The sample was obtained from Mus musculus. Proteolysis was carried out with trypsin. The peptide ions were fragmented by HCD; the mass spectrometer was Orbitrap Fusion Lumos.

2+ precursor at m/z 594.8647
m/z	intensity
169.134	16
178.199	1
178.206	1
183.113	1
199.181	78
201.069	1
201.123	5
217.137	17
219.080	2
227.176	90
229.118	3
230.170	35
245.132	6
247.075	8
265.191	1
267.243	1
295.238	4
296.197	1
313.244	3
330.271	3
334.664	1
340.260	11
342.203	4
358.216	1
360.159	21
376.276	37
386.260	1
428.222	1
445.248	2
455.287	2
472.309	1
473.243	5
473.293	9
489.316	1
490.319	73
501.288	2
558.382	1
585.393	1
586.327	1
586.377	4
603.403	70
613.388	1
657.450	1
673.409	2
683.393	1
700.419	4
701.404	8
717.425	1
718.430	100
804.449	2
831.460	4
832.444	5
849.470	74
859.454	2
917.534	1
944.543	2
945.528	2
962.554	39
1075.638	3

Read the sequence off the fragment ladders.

The 2+ precursor ion, m/z 594.8647, has neutral mass 1187.715 Da.

We read the y series from the C-terminus, starting from water plus a proton (19.018):
y1 376.276: +357.258 = K(+229.16)
y2 490.319: +114.043 = N
y3 603.403: +113.084 = L/I
y4 718.430: +115.027 = D
y5 849.470: +131.040 = M
y6 962.554: +113.084 = L/I
y7 1075.638: +113.084 = L/I
From the final y ion to the whole peptide (MH+): 113.08 = L/I

We read the b series from the N-terminus, starting from a proton (1.007):
b2 227.176: +226.169 = tentatively L/I + L/I
b3 340.260: +113.084 = L/I
b5 586.327: +246.067 = a gap (could be D + M, in either order)
MH+ minus water minus the last b ion: 584.38 = residues not identified by this step

The match is ILLMDLNK[+229.1629] (calculated mass 1187.715 Da). These steps cannot tell L from I.

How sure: 0.99
What each peak is:
m/z 199.181: a2
m/z 201.123: internal-DL-28
m/z 217.137: internal-LM-28
m/z 219.080: internal-MD-28
m/z 227.176: b2
m/z 229.118: internal-DL
m/z 230.170: tag ion
m/z 245.132: internal-LM
m/z 247.075: internal-MD
m/z 340.260: b3
m/z 358.216: internal-LLM
m/z 360.159: internal-LMD
m/z 376.276: y1
m/z 472.309: y2-18
m/z 473.243: internal-LLMD
m/z 473.293: y2-17
m/z 490.319: y2
m/z 585.393: y3-18
m/z 586.327: b5
m/z 586.377: y3-17
m/z 603.403: y3
m/z 700.419: y4-18
m/z 701.404: y4-17
m/z 718.430: y4
m/z 831.460: y5-18
m/z 832.444: y5-17
m/z 849.470: y5
m/z 944.543: y6-18
m/z 945.528: y6-17
m/z 962.554: y6
m/z 1075.638: y7